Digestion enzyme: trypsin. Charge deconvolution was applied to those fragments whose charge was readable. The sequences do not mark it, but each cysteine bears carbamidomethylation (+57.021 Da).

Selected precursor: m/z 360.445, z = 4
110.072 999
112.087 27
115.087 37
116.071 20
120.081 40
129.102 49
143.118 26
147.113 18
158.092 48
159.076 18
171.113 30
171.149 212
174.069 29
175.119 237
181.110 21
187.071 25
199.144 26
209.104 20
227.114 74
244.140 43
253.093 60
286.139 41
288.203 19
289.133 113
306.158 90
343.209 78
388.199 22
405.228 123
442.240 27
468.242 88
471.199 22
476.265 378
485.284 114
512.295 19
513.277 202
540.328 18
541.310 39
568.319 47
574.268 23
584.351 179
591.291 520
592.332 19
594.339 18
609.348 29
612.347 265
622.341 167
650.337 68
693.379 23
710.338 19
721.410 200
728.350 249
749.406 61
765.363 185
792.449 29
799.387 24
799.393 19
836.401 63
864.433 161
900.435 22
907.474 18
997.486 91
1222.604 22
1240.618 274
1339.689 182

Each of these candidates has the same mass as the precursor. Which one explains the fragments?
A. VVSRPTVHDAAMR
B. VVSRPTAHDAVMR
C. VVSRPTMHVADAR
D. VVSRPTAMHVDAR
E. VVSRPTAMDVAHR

(B)
Count of matched b and y ions: 8 for A, 12 for B, 7 for C, 8 for D and 8 for E.

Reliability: 99%
Ions assigned: 175.12 y1; 306.16 y2; 405.23 y3; 476.27 y4; 591.29 y5; 728.35 y6; 799.39 y7; 900.44 y8; 997.49 y9; 1240.62 y11; 1339.69 y12; 199.14 b2; 158.09 y1-NH3; 289.13 y2-NH3; 388.20 y3-NH3; 574.27 y5-NH3; 710.34 y6-H2O; 1222.60 y11-H2O; 171.15 a2; 143.12 int. AV-CO; 159.08 int. DA-CO; 171.11 int. AV; 181.11 int. AH-CO; 187.07 int. DA; 209.10 int. AH; 244.14 int. SR; 253.09 int. HD; 286.14 int. DAV; 343.21 int. VSR; 442.24 int. SRPT; 110.07 immonium H; 112.09 immonium R-NH3